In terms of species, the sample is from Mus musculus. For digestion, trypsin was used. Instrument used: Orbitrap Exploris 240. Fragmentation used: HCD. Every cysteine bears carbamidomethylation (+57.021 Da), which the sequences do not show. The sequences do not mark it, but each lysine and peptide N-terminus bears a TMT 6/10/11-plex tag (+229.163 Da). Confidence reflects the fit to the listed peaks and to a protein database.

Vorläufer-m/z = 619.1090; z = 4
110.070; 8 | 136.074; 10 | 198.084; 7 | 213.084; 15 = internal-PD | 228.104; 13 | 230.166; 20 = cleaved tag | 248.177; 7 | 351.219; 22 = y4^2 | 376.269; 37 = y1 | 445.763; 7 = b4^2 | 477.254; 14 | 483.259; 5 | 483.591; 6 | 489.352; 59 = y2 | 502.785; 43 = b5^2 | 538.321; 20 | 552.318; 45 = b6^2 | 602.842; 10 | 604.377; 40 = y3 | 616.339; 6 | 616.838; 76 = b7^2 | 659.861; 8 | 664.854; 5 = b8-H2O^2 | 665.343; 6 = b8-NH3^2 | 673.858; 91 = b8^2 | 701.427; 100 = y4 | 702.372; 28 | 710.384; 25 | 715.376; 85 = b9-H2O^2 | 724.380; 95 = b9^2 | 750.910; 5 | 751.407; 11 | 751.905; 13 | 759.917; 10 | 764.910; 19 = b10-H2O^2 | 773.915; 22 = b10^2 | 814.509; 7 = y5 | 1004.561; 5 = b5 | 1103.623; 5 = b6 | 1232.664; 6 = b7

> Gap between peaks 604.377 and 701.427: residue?
The spacing comes out at 97.050. That corresponds to proline (P), residue mass 97.053.

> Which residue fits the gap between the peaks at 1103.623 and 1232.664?
The spacing of 129.041 matches glutamate (E), whose residue mass is 129.043.

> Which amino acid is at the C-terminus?
Lysine, i.e. K.

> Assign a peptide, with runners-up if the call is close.
SKSENVENTVIIPDIK 0.99

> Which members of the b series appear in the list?
b4, b5, b6, b7, b8, b9 and b10.

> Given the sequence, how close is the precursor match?
The calculated m/z comes out at 619.1175, for an error of -13.7 ppm.

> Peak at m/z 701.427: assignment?
m/z 701.427 is assigned as y4, that is, the last 4 residues (PDIK), charge 1+.